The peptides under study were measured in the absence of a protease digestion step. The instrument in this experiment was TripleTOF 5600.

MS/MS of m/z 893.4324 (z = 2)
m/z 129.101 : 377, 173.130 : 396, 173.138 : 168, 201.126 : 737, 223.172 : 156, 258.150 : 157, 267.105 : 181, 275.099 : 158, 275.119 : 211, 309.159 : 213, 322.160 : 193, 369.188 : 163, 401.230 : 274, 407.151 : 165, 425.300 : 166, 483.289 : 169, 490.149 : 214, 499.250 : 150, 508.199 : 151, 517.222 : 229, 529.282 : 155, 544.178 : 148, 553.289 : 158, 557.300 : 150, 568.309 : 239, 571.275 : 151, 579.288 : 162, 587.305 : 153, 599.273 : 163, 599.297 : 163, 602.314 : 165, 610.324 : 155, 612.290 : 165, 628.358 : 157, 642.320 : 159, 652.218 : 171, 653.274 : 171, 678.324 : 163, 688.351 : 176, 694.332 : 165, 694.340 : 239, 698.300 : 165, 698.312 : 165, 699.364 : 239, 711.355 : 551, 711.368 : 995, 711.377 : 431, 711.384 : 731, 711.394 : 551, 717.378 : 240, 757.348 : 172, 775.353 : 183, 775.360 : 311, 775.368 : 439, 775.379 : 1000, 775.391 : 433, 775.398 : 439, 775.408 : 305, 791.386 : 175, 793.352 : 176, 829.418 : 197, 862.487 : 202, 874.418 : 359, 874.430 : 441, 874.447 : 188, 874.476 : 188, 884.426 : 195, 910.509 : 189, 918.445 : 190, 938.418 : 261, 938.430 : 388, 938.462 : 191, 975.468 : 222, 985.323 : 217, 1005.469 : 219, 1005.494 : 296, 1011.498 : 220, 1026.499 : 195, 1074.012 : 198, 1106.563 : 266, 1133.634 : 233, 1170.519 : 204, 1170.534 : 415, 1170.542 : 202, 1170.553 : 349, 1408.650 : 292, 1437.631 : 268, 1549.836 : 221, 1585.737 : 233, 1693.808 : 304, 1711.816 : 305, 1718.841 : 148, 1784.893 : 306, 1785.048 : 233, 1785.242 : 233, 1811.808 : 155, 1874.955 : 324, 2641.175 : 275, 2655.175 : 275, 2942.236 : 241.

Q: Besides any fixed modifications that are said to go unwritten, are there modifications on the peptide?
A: Yes, it bears oxidation on M17.

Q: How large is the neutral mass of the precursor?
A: 1784.850 Da = 2 × (m/z − 1.00728).

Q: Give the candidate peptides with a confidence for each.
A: TVLSGGTTMYPGIADRM[Oxidation], probability 0.99

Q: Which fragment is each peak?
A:
173.13 a2
201.13 b2
258.15 internal-LSG
322.16 y2
401.23 b4
508.20 y4
557.30 y5-CH4SO
610.32 internal-PGIADR
678.32 y6
699.36 b8-H2O
711.38 y7-CH4SO
717.38 b8
757.35 y7-H2O
775.38 y7
793.35 y15++
874.45 y8-CH4SO
884.43 parent-H2O++
938.43 y8
1005.49 y9-CH4SO
1011.50 b10
1170.53 y10
1408.65 y14-CH4SO
1585.74 y15

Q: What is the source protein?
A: Actin, cytoplasmic 2 (ACTG1, P63261), residues 297 to 313 (shared; other genes: 1).